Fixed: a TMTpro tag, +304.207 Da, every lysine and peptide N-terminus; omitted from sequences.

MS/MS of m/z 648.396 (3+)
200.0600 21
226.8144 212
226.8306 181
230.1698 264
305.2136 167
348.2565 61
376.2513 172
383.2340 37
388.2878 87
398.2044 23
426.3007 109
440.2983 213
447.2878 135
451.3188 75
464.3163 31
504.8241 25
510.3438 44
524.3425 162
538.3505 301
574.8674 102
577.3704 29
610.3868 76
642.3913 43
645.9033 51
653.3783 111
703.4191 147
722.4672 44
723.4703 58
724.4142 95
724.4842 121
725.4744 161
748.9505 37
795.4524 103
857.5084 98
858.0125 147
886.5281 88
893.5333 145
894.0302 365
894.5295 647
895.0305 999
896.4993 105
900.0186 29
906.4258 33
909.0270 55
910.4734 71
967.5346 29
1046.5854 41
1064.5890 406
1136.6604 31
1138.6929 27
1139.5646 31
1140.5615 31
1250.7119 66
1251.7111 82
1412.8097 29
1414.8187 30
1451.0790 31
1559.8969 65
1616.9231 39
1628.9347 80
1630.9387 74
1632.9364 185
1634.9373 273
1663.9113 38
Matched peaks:
305.2136,whole tag
348.2565,a1
376.2513,b1
440.2983,b3++
447.2878,b2
451.3188,y1
524.3425,b5++
538.3505,y2
574.8674,b6++
610.3868,b7++
642.3913,parent-H2O+++
645.9033,b8++
653.3783,y3
703.4191,b9++
724.4142,y4
748.9505,y9++
795.4524,y5
896.4993,y6
967.5346,y7
1046.5854,y8-H2O
1064.5890,y8
Putative IDs:
1. AAKPATAADSK: confident
Mods: only the fixed ones
Molecular formula: C67[13C]21H150N16[15N]6O25
Precursor neutral mass: 1942.166 Da

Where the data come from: Proteolysis was carried out with trypsin. Spectra were acquired on Orbitrap Fusion Lumos.